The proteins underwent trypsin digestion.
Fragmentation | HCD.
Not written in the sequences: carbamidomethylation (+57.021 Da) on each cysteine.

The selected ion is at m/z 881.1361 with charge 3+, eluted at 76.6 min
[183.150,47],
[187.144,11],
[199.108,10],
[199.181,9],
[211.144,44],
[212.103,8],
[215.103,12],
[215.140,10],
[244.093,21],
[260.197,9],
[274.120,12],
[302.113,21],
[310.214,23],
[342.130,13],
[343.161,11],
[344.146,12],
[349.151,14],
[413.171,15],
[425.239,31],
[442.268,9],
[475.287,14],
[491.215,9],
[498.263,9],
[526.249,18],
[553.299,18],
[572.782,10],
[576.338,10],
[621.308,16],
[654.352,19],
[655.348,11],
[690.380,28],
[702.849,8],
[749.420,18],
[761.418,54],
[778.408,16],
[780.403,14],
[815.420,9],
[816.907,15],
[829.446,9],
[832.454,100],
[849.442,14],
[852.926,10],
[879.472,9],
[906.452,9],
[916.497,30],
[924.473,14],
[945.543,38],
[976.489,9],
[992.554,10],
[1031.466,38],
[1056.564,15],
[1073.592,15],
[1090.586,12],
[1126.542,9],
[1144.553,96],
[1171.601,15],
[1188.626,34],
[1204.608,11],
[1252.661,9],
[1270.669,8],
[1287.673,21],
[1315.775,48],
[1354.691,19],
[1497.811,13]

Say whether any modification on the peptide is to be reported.
No, there is none to report.

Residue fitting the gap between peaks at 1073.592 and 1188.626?
The distance between the peaks is 115.034, which fits the residue mass of aspartate (D), 115.027.

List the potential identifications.
VDEFKPEDALPIVDQLAANTNTLK
Probability correct: 0.90
Next best: none in contention

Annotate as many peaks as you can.
y(2) 260.197 | y(4) 475.287 | y(5) 576.338 | y(6) 690.380 | y(7) 761.418 | y(8) 832.454 | y(9) 945.543 | y(10) 1073.592 | y(11) 1188.626 | y(14)++ 749.420 | b(2) 215.103 | b(3) 344.146 | b(4) 491.215 | b(9) 1031.466 | b(10) 1144.553 | b(10)++ 572.782 | b(11)++ 621.308 | b(12) 1354.691 | y(10)-NH3 1056.564 | y(11)-NH3 1171.601 | y(12)-NH3 1270.669 | b(10)-H2O 1126.542 | int LP-CO 183.150 | int TL-CO 187.144 | int LP 211.144 | int TL 215.140 | int DQ 244.093 | int PIV 310.214 | int PED 342.130 | int VDQ 343.161 | int PEDA 413.171 | int PIVD 425.239 | int PEDAL 526.249 | int PIVDQ 553.299

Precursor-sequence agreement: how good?
Compared with the calculated m/z (881.1288), the error amounts to +8.3 ppm.

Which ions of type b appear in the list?
b2, b3, b4, b9, b10, b11 and b12.

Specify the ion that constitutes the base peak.
At m/z 832.454: y(8), corresponding to the last 8 residues (AANTNTLK), charge 1+.